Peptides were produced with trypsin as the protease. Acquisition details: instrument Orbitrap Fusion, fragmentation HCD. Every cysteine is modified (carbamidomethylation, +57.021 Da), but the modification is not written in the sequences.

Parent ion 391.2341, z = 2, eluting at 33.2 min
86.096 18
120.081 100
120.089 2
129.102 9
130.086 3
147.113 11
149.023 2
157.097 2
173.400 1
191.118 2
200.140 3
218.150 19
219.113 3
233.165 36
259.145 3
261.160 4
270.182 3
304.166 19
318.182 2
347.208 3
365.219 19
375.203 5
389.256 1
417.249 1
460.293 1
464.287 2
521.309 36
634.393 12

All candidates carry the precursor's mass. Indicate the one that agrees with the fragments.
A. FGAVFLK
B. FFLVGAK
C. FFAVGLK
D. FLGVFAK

D: FLGVFAK.

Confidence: 0.99
Fragment annotation: imm. F at 120.081; a2 at 233.165; y5 at 521.309; y3 at 365.219; internal-GVF at 304.166; y2 at 218.150; imm. L/I at 86.096; y6 at 634.393; y1 at 147.113; y1-H2O at 129.102; internal-GVFA at 375.203; b2 at 261.160; y1-NH3 at 130.086; internal-LGV at 270.182; y2-H2O at 200.140; internal-FA at 219.113; y3-H2O at 347.208; internal-GV at 157.097; y4 at 464.287; b3 at 318.182; internal-FA-CO at 191.118; a4 at 389.256; b4 at 417.249